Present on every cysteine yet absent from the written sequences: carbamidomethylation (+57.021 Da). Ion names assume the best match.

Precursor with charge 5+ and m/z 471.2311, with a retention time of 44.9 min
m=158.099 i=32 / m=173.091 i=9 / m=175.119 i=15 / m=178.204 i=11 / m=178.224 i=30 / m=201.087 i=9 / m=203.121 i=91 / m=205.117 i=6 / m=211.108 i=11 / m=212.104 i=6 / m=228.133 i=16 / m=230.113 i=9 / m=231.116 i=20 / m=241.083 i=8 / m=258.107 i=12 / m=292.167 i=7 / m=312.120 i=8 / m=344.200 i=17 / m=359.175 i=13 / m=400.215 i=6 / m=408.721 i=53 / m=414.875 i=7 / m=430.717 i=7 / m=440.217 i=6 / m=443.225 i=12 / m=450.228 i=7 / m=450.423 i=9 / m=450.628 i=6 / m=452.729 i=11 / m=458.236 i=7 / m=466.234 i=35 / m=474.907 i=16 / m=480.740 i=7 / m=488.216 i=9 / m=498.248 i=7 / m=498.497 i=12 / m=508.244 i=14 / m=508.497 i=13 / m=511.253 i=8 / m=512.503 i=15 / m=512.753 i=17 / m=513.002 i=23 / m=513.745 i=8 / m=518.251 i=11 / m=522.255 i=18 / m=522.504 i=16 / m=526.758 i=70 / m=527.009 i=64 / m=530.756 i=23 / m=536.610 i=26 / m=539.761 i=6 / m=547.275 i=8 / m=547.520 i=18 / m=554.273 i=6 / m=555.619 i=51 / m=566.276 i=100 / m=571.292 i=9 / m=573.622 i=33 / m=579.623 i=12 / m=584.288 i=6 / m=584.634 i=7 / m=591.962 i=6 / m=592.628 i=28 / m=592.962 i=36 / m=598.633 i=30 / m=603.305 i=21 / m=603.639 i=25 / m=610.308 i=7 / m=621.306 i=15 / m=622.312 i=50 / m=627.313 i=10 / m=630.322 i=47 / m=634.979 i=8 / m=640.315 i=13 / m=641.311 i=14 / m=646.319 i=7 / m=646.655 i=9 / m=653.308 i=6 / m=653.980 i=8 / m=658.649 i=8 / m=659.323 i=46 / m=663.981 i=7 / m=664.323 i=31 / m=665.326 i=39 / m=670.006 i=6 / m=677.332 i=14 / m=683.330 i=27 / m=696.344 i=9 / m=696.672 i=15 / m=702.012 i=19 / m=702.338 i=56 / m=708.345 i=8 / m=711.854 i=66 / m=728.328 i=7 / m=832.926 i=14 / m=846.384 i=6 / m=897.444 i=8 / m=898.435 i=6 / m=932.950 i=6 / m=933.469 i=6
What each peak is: y1 +R = 175.119, y5++ = 344.200, y6++ +E = 408.721, y7++ +D = 466.234, y8++ +E = 530.756, y9++ +A = 566.276, y10++ +K = 630.322, y11++ +Y = 711.854, y11+++ = 474.907, y12++ +K(gg) = 832.926, y12+++ = 555.619, y13++ +E = 897.444, y13+++ = 598.633, y14+++ +A = 622.312, y15+++ +E = 665.326, b2 +MV = 231.116, b3 +Q = 359.175, b4 +E = 488.216, y4-NH3 = 571.292, b11-H2O++ = 702.338, a2 = 203.121, EA-CO internal = 173.091, EA internal = 201.087, VQ internal = 228.133, QE-CO internal = 230.113, QE internal = 258.107, YK internal = 292.167, AEK(gg) internal = 443.225
First choice: MVQEAEK(gg)YKAEDEVQRER 0.99
PTMs: a diglycine remnant of ubiquitin on K7 | Backbone bonds with an ion: 13 of 17 | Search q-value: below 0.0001 | Protein match: Heat shock 70 kDa protein 1A (HSPA1A, P0DMV8) | Protein positions: 518-535 | Measured neutral mass: 2351.119 Da | Stretches of unproven order: M1-V2, V14-E17

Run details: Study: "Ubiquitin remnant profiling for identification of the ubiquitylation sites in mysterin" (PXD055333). Taxonomy: Homo sapiens. Sample details: strain: HEK293T; material: cells; genotype: mysterin RING finger and RZ finger mutant (H4014N/H4509A) overexpression; extract: K-ε-GG ubiquitin remnant peptide enrichment. The digestion used trypsin. Mass spectrometer: Orbitrap Fusion Lumos. Fragmentation method: HCD.